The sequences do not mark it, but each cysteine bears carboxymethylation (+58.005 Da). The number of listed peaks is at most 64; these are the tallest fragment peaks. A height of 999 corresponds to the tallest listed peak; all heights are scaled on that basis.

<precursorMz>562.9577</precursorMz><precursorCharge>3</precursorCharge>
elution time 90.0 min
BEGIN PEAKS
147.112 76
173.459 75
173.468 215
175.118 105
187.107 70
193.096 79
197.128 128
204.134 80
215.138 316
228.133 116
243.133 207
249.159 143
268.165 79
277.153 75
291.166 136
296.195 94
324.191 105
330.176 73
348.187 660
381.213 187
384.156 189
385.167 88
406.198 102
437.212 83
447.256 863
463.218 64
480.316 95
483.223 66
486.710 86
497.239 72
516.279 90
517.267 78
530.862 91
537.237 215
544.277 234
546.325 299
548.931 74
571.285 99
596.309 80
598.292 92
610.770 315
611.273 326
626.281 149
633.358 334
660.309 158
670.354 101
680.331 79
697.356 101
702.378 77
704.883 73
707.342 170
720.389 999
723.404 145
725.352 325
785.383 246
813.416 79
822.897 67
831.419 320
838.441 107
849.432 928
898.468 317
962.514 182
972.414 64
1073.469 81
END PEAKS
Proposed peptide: ELVGYYIESSVVGSGK
How sure: 0.99
Calculated mass: 1685.8512 Da
Share of listed intensity explained: 63%
Order not shown by the fragments: E1-L2, V3-Y6
Marked peaks:
y1	147.11
y2-17	187.11
y2	204.13
a2	215.14
b2	243.13
internal YI-28	249.16
internal YI	277.15
y3	291.17
b3-18	324.19
y4-18	330.18
y4	348.19
b4-18	381.21
internal GYY	384.16
internal YIE	406.20
y5	447.26
internal VGYY	483.22
internal GYYI	497.24
b5-18	544.28
y6	546.33
y7	633.36
a6	697.36
y8-18	702.38
b6-18	707.34
y8	720.39
b6	725.35
y9-18	831.42
b7	838.44
y9	849.43
y10	962.51

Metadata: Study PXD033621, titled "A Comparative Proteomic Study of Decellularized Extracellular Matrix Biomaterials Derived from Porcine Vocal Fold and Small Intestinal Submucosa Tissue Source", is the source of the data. Organism: Sus scrofa. The digestion used trypsin. The experiment used Orbitrap Fusion as its mass spectrometer.